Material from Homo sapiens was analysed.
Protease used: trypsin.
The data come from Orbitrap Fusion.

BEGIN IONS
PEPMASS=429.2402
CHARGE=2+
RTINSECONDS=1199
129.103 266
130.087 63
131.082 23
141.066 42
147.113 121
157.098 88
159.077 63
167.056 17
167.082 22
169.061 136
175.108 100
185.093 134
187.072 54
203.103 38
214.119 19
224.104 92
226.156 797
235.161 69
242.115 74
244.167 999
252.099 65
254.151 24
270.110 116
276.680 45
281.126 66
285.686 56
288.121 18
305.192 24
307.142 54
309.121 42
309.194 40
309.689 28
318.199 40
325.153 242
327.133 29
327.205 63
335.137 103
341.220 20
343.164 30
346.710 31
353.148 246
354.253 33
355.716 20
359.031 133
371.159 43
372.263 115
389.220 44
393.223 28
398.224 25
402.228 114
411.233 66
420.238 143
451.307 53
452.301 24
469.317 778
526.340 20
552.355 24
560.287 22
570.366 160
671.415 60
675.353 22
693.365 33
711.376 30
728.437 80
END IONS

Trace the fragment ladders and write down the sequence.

The uncharged mass of the precursor at m/z 429.2402 (2+) is 856.466 Da.

Beginning at water plus a proton (19.018), read the y ions from the C-terminus:
y1 147.113: +128.095 = K
y2 244.167: +97.054 = P
y3 372.263: +128.096 = K
y4 469.317: +97.054 = P
y5 570.366: +101.049 = T
y6 671.415: +101.049 = T
y7 728.437: +57.022 = G
Beyond the last y ion, up to the whole peptide (MH+): 129.04 = E

Here is the b series, read from the N-terminus and starting from a proton (1.007):
b 187.072: +186.065 = a mass that would fit W, or A + D, or E + G
b 288.121: +101.049 = T
b 711.376: +423.255 = an unassigned stretch
Last b ion to MH+ minus water: 128.09 = K

Assigned peptide EGTTPKPK, theoretical mass 856.465 Da.

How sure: 0.99
Ion assignments:
  244.167 y2
  226.156 y2-H2O
  469.317 y4
  129.103 y1-H2O
  570.366 y5
  420.238 prec-H2O++
  169.061 b2-H2O
  185.093 internal TT-H2O
  147.113 y1
  270.110 b3-H2O
  372.263 y3
  175.108 internal TT-CO
  728.437 y7
  235.161 y4++
  130.087 y1-NH3
  327.205 y6-H2O++
  159.077 a2
  671.415 y6
  285.686 y5++
  187.072 b2
  451.307 y4-H2O
  276.680 y5-H2O++
  371.159 b4-H2O
  203.103 internal TT
  693.365 b7-H2O
  354.253 y3-H2O
  711.376 b7
  552.355 y5-H2O
  355.716 y7-H2O++
  288.121 b3